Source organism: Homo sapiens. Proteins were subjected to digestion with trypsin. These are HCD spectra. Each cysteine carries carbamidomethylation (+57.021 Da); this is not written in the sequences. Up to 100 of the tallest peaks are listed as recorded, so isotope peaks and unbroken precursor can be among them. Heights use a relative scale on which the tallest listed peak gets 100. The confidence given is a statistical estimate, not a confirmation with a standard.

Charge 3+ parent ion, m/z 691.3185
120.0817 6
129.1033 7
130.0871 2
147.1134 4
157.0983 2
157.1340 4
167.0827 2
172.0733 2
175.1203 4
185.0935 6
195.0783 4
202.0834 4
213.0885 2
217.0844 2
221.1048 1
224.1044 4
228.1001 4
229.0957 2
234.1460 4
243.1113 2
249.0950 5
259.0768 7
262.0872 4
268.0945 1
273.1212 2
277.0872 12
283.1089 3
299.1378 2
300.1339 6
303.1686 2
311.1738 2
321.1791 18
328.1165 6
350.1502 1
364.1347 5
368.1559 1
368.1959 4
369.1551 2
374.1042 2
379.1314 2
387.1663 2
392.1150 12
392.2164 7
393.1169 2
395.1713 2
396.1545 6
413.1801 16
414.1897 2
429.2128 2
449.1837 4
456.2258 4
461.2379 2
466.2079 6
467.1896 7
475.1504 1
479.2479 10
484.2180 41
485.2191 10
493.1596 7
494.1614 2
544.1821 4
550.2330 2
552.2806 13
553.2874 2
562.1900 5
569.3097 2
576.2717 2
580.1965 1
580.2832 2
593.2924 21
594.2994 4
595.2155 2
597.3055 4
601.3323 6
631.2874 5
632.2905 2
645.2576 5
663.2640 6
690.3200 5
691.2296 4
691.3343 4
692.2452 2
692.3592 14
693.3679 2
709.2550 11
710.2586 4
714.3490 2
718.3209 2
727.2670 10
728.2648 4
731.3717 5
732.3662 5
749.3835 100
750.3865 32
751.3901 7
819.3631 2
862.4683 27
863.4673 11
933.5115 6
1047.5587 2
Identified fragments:
147.1134,y1 +K
234.1460,y2 +S
321.1791,y3 +S
392.2164,y4 +A
479.2479,y5 +S
593.2924,y6 +N
749.3835,y8 +GV
862.4683,y9 +I
933.5115,y10 +A
1047.5587,y11 +N
277.0872,b2 +M(ox)E
392.1150,b3 +D
493.1596,b4 +T
580.1965,b5 +S
727.2670,b6 +F
129.1033,y1-H2O
130.0871,y1-NH3
303.1686,y3-H2O
461.2379,y5-H2O
576.2717,y6-NH3
731.3717,y8-H2O
213.0885,b2-CH4SO
259.0768,b2-H2O
328.1165,b3-CH4SO
374.1042,b3-H2O
475.1504,b4-H2O
562.1900,b5-H2O
663.2640,b6-CH4SO
709.2550,b6-H2O
249.0950,a2
157.0983,internal-GV
167.0827,internal-PS-H2O
172.0733,internal-GN
185.0935,internal-PS
202.0834,internal-NS
217.0844,internal-DT
229.0957,internal-GGN
243.1113,internal-GNA
273.1212,internal-NSA
299.1378,internal-PSGG
300.1339,internal-GGNA
413.1801,internal-PSGGN
484.2180,internal-PSGGNA
120.0817,imm. F
393.1169,b3 M+1
485.2191,internal-PSGGNA M+1
494.1614,b4 M+1
594.2994,y6 M+1
710.2586,b6-H2O M+1
728.2648,b6 M+1
750.3865,y8 M+1
751.3901,y8 M+2
863.4673,y9 M+1
Putative peptide: M(ox)EDTSFPSGGNAIGVNSASSK (prob. 0.99)
Calculated mass: 2070.9164 Da
Precursor error: +8.3 ppm
Matched intensity: 74%
Order taken from the database: M1-E2, P7-G10, G14-V15